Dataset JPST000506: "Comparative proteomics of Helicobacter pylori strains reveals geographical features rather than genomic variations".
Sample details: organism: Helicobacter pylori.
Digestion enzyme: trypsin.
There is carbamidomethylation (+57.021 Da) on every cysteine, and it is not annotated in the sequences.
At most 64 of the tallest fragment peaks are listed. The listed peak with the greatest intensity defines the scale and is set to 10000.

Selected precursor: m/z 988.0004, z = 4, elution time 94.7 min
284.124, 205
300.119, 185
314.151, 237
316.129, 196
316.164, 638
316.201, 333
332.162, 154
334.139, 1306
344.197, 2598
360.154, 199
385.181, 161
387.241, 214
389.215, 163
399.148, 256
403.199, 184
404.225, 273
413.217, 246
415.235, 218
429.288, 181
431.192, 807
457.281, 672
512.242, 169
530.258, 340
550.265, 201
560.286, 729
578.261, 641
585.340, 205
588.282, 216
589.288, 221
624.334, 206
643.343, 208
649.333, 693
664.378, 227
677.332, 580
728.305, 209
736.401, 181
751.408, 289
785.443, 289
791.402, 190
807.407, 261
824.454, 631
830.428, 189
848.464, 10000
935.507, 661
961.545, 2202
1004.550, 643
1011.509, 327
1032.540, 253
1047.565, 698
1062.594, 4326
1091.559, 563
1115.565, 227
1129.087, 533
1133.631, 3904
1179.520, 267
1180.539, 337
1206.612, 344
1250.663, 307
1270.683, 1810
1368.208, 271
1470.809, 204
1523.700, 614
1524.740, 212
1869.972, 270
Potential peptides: {"FDAPFVLQSFCHTAAYPKPSDVSLHATLPSFITQR": "99%"}
Molecular formula: C182H270N46O51S
Theoretical neutral mass: 3947.9669 Da
Error: +1.4 ppm
Share of listed intensity explained: 77%
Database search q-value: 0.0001
Order not shown by the fragments: F1-A3, L7-H12, T13-Y16, P17-D21, S23-L24, F31-I32, T33-R35
Identified fragments:
y7	848.46
y9	1062.59
y10	1133.63
internal PFV	344.20
y8	961.55
y11	1270.68
b3	334.14
b4	431.19
y19(2+)	1047.57
a6	649.33
internal PFVL	457.28
b5	578.26
internal APF	316.16
b6	677.33
y29(3+)	1091.56
y23(2+)	1250.66
y6	751.41
y14(2+)	785.44
y3	404.23
y5	664.38
internal APFV	415.24
internal PKPSDV	624.33
internal DAP	284.12
internal PFVLQ	585.34
y13	1470.81
a5	550.27
b3-H2O	316.13
internal PSD	300.12
a4	403.20
internal YPK	389.22
internal AYP	332.16